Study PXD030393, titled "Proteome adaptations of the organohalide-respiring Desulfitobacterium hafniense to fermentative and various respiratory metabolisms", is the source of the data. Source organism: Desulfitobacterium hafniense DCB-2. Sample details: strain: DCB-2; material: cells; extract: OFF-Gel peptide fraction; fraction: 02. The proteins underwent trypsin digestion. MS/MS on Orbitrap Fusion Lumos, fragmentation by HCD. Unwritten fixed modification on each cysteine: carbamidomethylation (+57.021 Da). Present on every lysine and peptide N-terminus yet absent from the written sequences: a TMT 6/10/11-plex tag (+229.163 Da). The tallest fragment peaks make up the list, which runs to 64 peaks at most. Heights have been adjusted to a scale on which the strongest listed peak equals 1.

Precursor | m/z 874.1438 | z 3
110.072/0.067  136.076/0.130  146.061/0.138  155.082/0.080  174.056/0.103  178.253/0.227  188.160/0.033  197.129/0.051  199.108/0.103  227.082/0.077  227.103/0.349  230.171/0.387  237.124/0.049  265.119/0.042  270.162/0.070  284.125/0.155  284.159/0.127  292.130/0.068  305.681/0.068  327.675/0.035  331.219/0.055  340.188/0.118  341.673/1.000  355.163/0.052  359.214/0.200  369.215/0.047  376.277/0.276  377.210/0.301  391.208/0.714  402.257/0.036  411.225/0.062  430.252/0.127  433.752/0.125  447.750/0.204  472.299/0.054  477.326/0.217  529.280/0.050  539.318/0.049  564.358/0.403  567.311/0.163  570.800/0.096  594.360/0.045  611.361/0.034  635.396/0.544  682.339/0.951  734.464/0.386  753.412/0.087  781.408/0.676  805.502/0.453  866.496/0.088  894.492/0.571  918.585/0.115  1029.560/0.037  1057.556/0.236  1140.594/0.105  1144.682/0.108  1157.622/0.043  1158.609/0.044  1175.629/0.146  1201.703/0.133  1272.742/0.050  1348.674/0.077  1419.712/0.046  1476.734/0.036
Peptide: EAHDVIYTW[+3.9949]AGPEIAVASTK
Assignment confidence: probable, 90%
Other contenders: n/a
Share of listed intensity explained: 86%
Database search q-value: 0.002
From protein: Glutamine--fructose-6-phosphate aminotransferase [isomerizing] (glmS, B8FX13)
Location: 382-401
Organism: Desulfitobacterium hafniense
Precursor neutral mass: 2619.410 Da
Order not shown by the fragments: P12-E13
Assigned peaks: imm. H 110.072; imm. Y 136.076; GP internal 155.082; PE-CO internal 199.108; PE internal 227.103; tag ion 230.171; YT-CO internal 237.124; YT internal 265.119; GPE internal 284.125; b3++ 284.159; TW[+3.9949] internal 292.130; a1 331.219; PEI internal 340.188; b4++ 341.673; AGPE internal 355.163; b1 359.214; y1 376.277; b5++ 391.208; a2 402.257; PEIA internal 411.225; b2 430.252; b6++ 447.750; y2 477.326; b7++ 529.280; a3 539.318; y3 564.358; b3 567.311; b8-H2O++ 570.800; y4 635.396; b4 682.339; y5 734.464; a5 753.412; b5 781.408; y6 805.502; a6 866.496; b6 894.492; y7 918.585; a7 1029.560; b7 1057.556; b8-H2O 1140.594; y9 1144.682; b8 1158.609; y10 1201.703; y11 1272.742; b9 1348.674; b10 1419.712; b11 1476.734